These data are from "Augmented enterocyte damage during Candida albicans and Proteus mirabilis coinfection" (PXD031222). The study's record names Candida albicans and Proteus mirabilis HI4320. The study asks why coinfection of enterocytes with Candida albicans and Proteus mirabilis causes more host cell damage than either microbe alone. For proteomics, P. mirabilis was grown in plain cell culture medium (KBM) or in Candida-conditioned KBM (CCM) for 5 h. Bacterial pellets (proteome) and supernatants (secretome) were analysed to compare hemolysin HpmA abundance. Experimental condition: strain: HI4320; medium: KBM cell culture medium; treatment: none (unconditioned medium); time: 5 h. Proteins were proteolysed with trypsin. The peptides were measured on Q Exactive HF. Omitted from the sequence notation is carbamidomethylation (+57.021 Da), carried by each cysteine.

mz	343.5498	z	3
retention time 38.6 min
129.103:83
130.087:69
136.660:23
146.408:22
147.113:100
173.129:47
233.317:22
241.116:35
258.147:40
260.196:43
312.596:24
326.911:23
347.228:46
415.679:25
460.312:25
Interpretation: KEPLTISLK (near certain)
Modifications: none; Formula: C47H85N11O14; Error: -0.2 ppm; Share of listed intensity explained: 70%; Bonds covered: 5 of 8; From protein: Peptidyl-prolyl cis-trans isomerase (fkpA, B4EYW5); Residues: 185-193; Precursor neutral mass: 1027.628 Da; Residues whose order the peaks leave open: K1-E2, P3-T5
Marked peaks: {"129.10": "y1-H2O", "130.09": "y1-NH3", "147.11": "y1", "241.12": "b2-NH3", "258.15": "b2", "260.20": "y2", "347.23": "y3", "460.31": "y4"}